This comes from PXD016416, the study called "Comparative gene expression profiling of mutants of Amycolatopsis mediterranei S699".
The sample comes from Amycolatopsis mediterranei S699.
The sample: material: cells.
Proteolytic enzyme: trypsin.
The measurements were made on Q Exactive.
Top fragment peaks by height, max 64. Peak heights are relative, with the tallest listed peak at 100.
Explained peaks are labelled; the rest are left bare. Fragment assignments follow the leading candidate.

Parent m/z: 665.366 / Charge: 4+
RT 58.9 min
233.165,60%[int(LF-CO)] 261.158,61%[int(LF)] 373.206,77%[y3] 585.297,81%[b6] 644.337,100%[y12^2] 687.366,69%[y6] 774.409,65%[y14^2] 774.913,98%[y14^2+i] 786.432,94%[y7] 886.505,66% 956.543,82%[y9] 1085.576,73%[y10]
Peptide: SALQNAASIAALFLTTEAVVADKPEK (strong)
Modifications: none | Calculated mass: 2657.4276 Da | Matched intensity: 93%